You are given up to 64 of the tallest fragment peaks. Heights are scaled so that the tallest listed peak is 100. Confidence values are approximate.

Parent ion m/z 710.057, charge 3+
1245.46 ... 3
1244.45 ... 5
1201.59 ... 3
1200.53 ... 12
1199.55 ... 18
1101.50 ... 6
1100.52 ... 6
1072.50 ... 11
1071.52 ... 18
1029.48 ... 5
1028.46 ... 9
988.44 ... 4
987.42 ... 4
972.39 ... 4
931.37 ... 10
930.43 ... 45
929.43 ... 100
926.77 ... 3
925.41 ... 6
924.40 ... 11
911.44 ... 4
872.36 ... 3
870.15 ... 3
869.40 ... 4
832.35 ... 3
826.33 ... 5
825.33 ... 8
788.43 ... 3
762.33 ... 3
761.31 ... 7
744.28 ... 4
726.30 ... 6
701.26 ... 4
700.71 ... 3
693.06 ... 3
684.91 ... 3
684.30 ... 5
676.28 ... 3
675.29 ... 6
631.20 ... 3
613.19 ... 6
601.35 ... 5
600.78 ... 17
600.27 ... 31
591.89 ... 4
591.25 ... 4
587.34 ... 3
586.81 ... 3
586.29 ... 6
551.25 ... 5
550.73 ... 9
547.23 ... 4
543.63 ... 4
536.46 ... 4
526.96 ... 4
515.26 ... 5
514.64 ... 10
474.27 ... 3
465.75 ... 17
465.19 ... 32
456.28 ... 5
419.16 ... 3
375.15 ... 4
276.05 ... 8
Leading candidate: VFKPGTEEVIVPAGTLVDEK, 0.90
Elemental formula: C97H158N22O31; Matched intensity: 57%; Cleavages seen: 7 of 19
Fragment matches: 276.05 is y2 | 375.15 is b3 | 465.19 is y9^2 | 514.64 is y10^2 | 550.73 is b10^2 | 600.27 is b11^2 | 684.30 is b13^2 | 744.28 is y7-NH3 | 761.31 is y7 | 762.33 is y7+i | 832.35 is y8 | 911.44 is y9-H2O | 929.43 is y9 | 930.43 is y9+i | 987.42 is b9 | 1028.46 is y10 | 1029.48 is y10+i | 1100.52 is b10 | 1199.55 is b11 | 1200.53 is b11+i

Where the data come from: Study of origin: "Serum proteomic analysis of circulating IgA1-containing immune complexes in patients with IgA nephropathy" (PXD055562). The peptides result from digestion with trypsin. Note that the instrument was LTQ Orbitrap Velos. Fragment masses are of low resolution, good to about 0.5 m/z.